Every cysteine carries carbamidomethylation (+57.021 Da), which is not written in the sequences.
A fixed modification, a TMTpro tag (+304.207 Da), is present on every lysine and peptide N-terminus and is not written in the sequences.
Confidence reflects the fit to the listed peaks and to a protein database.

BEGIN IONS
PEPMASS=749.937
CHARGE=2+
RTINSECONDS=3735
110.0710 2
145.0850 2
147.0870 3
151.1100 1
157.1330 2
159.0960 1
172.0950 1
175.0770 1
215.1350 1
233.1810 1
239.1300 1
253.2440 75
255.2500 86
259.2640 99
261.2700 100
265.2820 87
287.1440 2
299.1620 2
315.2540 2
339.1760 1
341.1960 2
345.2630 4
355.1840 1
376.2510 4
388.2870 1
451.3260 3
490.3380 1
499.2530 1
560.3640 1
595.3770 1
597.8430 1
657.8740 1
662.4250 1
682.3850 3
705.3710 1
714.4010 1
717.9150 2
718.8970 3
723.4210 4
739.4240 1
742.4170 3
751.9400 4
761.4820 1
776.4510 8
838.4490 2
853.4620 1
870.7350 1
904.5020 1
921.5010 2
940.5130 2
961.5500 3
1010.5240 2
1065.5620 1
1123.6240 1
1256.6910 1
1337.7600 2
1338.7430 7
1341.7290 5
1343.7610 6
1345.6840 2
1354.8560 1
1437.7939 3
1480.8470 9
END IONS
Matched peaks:
y1 +K 451.3260
y3 +GS 595.3770
y4 +Q 723.4210
y5 +D 838.4490
y7 +AT 1010.5240
y8 +L 1123.6240
b1 +A 376.2510
b3 +LA 560.3640
b5 +TD 776.4510
b6 +Q 904.5020
y6-H2O 921.5010
Candidate: ALATDQGSK (confidence 80%)

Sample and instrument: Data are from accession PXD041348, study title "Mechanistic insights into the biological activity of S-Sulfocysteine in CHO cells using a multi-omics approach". Species of origin: Cricetulus griseus. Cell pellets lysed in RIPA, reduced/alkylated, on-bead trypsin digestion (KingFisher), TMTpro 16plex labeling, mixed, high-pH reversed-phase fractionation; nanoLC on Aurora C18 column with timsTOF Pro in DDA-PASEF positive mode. The sample: run type: fraction series; strain: CHO-K1 GS; material: cells; extract: tryptic peptides, high pH reversed-phase fraction; fraction: fraction 3. Protease used: trypsin. Tandem mass spectra were obtained on timsTOF Pro.